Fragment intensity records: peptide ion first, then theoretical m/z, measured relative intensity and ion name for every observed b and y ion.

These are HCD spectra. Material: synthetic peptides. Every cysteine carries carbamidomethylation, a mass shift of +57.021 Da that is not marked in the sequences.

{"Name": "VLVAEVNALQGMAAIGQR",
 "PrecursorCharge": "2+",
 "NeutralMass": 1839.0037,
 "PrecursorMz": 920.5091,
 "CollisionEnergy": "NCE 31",
 "peak_list": [[175.119, 39, "y1"], [213.160, 84, "b2"], [312.228, 19, "b3"], [360.199, 15, "y3"], [383.265, 11, "b4"], [473.283, 32, "y4"], [512.308, 16, "b5"], [544.320, 17, "y5"], [615.357, 19, "y6"], [725.419, 11, "b7"], [796.456, 12, "b8"], [803.419, 73, "y8"], [931.478, 36, "y9"], [1044.562, 58, "y10"], [1115.599, 51, "y11"], [1225.661, 9, "b12"], [1229.642, 100, "y12"], [1328.710, 15, "y13"], [1457.753, 17, "y14"], [1528.790, 37, "y15"]]}

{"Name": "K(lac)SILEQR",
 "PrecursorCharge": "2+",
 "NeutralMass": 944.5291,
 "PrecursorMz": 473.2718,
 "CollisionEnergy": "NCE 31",
 "peak_list": [[175.119, 33, "y1"], [273.156, 5, "y4^2+"], [288.155, 37, "b2"], [303.178, 50, "y2"], [329.698, 1, "y5^2+"], [386.216, 1, "b6^2+"], [401.239, 27, "b3"], [432.220, 37, "y3"], [514.324, 5, "b4"], [545.304, 77, "y4"], [643.366, 1, "b5"], [658.388, 95, "y5"], [745.420, 100, "y6"]]}

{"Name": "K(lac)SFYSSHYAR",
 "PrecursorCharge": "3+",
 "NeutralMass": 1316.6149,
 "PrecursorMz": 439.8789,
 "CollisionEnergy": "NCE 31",
 "peak_list": [[175.119, 41, "y1"], [246.156, 21, "y2"], [273.643, 33, "y4^2+"], [288.155, 19, "b2"], [299.647, 1, "b4^2+"], [317.159, 18, "y5^2+"], [360.675, 44, "y6^2+"], [409.219, 60, "y3"], [435.224, 14, "b3"], [442.206, 70, "y7^2+"], [455.209, 4, "b7^2+"], [515.741, 52, "y8^2+"], [536.740, 1, "b8^2+"], [546.278, 45, "y4"], [559.257, 66, "y9^2+"], [598.287, 3, "b4"], [633.310, 49, "y5"], [685.319, 1, "b5"], [720.342, 100, "y6"], [772.351, 1, "b6"], [883.406, 71, "y7"], [909.410, 1, "b7"], [1030.474, 1, "y8"]]}

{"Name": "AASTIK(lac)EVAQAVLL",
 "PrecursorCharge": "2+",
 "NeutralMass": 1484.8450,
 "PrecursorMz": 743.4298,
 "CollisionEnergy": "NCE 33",
 "peak_list": [[132.102, 9, "y1"], [143.081, 18, "b2"], [230.114, 6, "b3"], [245.186, 100, "y2"], [331.161, 6, "b4"], [387.206, 4, "b7^2+"], [415.292, 1, "y4"], [436.740, 14, "b8^2+"], [444.245, 17, "b5"], [472.258, 33, "b9^2+"], [536.288, 14, "b10^2+"], [571.806, 11, "b11^2+"], [644.361, 22, "b6"], [773.404, 36, "b7"], [872.472, 60, "b8"], [943.509, 45, "b9"], [1071.568, 35, "b10"], [1142.605, 72, "b11"], [1241.674, 4, "b12"]]}

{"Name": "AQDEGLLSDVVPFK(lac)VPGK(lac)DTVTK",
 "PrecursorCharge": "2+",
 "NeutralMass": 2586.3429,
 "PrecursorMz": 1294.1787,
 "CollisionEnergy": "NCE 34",
 "peak_list": [[147.113, 2, "y1"], [200.103, 4, "b2"], [248.160, 3, "y2"], [315.130, 6, "b3"], [347.229, 1, "y3"], [444.173, 2, "b4"], [448.277, 6, "y4"], [501.194, 2, "b5"], [563.304, 6, "y5"], [614.278, 7, "b6"], [727.362, 4, "b7"], [763.420, 3, "y6"], [820.441, 3, "y7"], [917.494, 100, "y8"], [929.421, 4, "b9"], [987.543, 2, "y17^2+"], [1016.562, 18, "y9"], [1028.490, 4, "b10"], [1127.558, 2, "b11"], [1216.678, 4, "y10"], [1363.747, 1, "y11"], [1460.800, 39, "y12"], [1559.868, 6, "y13"], [1658.936, 2, "y14"], [1860.995, 2, "y16"]]}

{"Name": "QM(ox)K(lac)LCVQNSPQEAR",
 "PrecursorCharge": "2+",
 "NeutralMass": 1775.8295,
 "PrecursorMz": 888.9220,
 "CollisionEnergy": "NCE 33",
 "peak_list": [[175.119, 37, "y1"], [246.156, 41, "y2"], [276.101, 49, "b2"], [375.199, 13, "y3"], [476.217, 22, "b3"], [589.301, 15, "b4"], [600.310, 77, "y5"], [687.342, 43, "y6"], [801.385, 71, "y7"], [929.444, 100, "y8"], [1028.512, 67, "y9"]]}

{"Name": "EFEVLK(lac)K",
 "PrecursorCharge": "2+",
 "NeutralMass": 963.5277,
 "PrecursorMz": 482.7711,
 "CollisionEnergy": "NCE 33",
 "peak_list": [[147.113, 27, "y1"], [277.118, 12, "b2"], [347.229, 100, "y2"], [406.161, 3, "b3"], [460.313, 84, "y3"], [559.381, 50, "y4"], [688.424, 38, "y5"], [835.492, 4, "y6"]]}

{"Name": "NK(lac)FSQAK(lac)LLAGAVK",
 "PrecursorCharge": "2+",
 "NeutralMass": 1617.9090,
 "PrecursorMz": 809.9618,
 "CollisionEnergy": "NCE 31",
 "peak_list": [[147.113, 18, "y1"], [246.181, 13, "y2"], [315.166, 100, "b2"], [317.218, 4, "y3"], [374.240, 24, "y4"], [436.284, 1, "y8^2+"], [445.277, 16, "y5"], [462.235, 32, "b3"], [535.832, 4, "y10^2+"], [549.267, 4, "b4"], [558.361, 16, "y6"], [623.346, 1, "b10^2+"], [671.445, 13, "y7"], [677.325, 1, "b5"], [748.362, 3, "b6"], [752.940, 2, "y13^2+"], [871.561, 10, "y8"], [942.598, 19, "y9"], [948.479, 2, "b7"], [1061.563, 1, "b8"], [1070.657, 8, "y10"], [1157.689, 44, "y11"], [1304.757, 42, "y12"]]}